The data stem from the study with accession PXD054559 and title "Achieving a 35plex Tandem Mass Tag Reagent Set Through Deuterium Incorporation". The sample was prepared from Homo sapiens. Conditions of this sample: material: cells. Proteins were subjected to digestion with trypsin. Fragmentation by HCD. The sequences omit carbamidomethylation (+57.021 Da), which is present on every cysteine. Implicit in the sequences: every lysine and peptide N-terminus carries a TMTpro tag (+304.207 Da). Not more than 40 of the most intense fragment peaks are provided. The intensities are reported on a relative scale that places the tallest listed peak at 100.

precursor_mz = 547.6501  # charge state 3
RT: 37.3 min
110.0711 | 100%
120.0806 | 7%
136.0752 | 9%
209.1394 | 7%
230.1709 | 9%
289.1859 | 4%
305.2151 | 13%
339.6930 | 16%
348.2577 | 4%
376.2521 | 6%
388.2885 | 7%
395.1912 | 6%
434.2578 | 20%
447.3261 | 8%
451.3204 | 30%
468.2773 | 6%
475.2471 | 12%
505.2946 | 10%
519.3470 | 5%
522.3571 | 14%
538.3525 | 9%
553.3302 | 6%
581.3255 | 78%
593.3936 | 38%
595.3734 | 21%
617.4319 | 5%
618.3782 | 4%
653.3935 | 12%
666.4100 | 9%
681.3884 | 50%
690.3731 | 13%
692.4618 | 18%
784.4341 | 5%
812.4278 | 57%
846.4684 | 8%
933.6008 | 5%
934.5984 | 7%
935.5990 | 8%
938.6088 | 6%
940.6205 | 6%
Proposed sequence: YNVMHVAAK [99%]
PTMs: only the fixed ones
Formula: C62[13C]14H123N15[15N]4O18S
Explained intensity: 55%
Bond coverage: 7 of 8
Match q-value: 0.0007
Neutral mass: 1639.928 Da
Residues the ladder does not order: N2-V3
Assigned peaks: y1 at 451.3204, y2 at 522.3571, y3 at 593.3936, y4 at 692.4618, b1 at 468.2773, b3 at 681.3884, b4 at 812.4278, b5^2+ at 475.2471, a3 at 653.3935, a4 at 784.4341, imm. H at 110.0711, imm. Y at 136.0752, cleaved tag at 305.2151